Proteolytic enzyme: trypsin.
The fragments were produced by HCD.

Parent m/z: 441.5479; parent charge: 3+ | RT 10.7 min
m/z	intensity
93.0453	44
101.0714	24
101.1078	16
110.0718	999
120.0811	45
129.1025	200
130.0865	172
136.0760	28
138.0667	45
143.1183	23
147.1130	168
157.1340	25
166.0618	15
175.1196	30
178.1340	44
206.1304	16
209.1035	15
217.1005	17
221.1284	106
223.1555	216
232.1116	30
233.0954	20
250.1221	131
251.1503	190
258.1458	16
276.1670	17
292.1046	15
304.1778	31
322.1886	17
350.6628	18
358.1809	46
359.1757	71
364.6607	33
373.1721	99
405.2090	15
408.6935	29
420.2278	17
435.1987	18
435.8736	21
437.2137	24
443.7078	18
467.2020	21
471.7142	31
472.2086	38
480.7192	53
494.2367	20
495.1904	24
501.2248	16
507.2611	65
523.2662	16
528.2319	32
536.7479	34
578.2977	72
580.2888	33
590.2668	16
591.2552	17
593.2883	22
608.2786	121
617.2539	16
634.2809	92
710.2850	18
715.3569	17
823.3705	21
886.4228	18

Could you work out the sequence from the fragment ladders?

Precursor m/z 441.5479, charge 3+, neutral mass 1321.622 Da.

y series read C-terminus first; origin at water plus a proton (19.018):
y1 147.1130: +128.0952 = K
y2 250.1221: +103.0091 = C
y4 420.2278: +170.1057 = a gap, perhaps A + V, or G + L/I
y5 507.2611: +87.0333 = S
y6 578.2977: +71.0366 = A
y7 715.3569: +137.0592 = H
y9 886.4228: +171.0659 = a gap, perhaps G + N
Subtracting the last y ion from MH+: 436.21 = residues not identified by this step

Take a proton (1.007) as the start and read the b series from the N-terminus:
b2 251.1503: +250.1430 = a gap, perhaps H + L/I
b3 322.1886: +71.0383 = A
b4 437.2137: +115.0251 = D
b5 494.2367: +57.0230 = G
b6 608.2786: +114.0419 = N

These singly charged ions give only part of the sequence: [gap 250.1430]ADGNHAS[gap 170.1057]CK.

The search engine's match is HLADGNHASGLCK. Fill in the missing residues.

- HL: calculated 250.143, observed 250.1430
- GL: calculated 170.106, observed 170.1057
Calculated mass 1321.620 Da; observed 1321.622 Da.

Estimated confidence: 0.99
Peaks accounted for: 147.11 y1; 250.12 y2; 420.23 y4; 507.26 y5; 578.30 y6; 715.36 y7; 358.18 y7^2; 886.42 y9; 443.71 y9^2; 501.22 y10^2; 536.75 y11^2; 593.29 y12^2; 251.15 b2; 322.19 b3; 437.21 b4; 494.24 b5; 608.28 b6; 373.17 b7^2; 408.69 b8^2; 480.72 b10^2; 129.10 y1-H2O; 130.09 y1-NH3; 232.11 y2-H2O; 233.10 y2-NH3; 435.20 y9-NH3^2; 528.23 y11-NH3^2; 304.18 b3-H2O; 590.27 b6-H2O; 591.26 b6-NH3; 364.66 b7-NH3^2; 471.71 b10-H2O^2; 472.21 b10-NH3^2; 223.16 a2; 580.29 a6; 435.87 parent-NH3^3; 209.10 internal-HA; 217.10 internal-LC; 258.15 internal-SGL; 101.11 imm(K); 110.07 imm(H)